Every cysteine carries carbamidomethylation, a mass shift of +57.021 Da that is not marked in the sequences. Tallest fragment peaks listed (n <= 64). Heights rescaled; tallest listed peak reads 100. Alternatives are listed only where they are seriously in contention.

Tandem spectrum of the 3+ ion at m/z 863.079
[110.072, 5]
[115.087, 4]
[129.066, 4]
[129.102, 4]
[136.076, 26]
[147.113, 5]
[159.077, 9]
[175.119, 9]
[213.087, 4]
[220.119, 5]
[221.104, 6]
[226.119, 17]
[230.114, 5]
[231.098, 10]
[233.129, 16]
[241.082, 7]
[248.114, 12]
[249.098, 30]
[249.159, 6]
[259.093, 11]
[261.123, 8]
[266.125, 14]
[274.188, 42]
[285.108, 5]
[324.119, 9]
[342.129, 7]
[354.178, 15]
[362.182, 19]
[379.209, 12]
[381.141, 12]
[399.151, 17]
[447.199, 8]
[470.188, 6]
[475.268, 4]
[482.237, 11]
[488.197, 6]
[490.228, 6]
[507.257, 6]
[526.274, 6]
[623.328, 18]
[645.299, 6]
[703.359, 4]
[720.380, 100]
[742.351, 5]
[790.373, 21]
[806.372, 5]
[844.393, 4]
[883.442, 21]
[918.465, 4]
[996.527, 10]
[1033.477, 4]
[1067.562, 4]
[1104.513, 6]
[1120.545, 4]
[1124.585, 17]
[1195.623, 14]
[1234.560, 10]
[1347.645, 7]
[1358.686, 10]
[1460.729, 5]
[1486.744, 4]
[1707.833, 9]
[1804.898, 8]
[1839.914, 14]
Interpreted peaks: 175.119 y1, 274.188 y2, 526.274 y4, 623.328 y5, 720.380 y6, 883.442 y7, 996.527 y8, 1067.562 y9, 1124.585 y10, 1195.623 y11, 1358.686 y12, 1486.744 y13, 1839.914 y16, 259.093 b2, 488.197 b5, 703.359 y6-NH3, 241.082 b2-H2O, 342.129 b3-H2O, 399.151 b4-H2O, 470.188 b5-H2O, 231.098 a2, 129.066 internal GA, 159.077 internal TG, 226.119 internal PQ, 230.114 internal TGA, 233.129 internal PY-CO, 261.123 internal PY, 354.178 internal PQQ, 447.199 internal PPHD, 482.237 internal PQQQ, 645.299 internal PQQQY, 742.351 internal PYPQQQ, 110.072 H immonium, 136.076 Y immonium
Peptide call: EETGAPYPQQQYAGALYPPHDVR
How sure: firm, 99%
Not ruled out: none close
Elemental formula: C116H167N31O37
Explained intensity: 65%
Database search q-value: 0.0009
Species: Spodoptera frugiperda
Order not fixed by the main ion series: T3-A5, P6-Y7, P8-Q10, H20-D21

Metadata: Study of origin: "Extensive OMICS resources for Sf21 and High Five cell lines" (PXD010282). Species listed for the study: Spodoptera frugiperda and Trichoplusia ni. Conditions of this sample: strain: Sf21; material: cells; extract: tryptic peptides, high pH reversed-phase prefractionated; method: MaxQuant Andromeda peak list, HCD FTMS. Protease for the digest: trypsin. Multiply charged fragments may be listed at their singly charged m/z, since the data were charge-deconvoluted.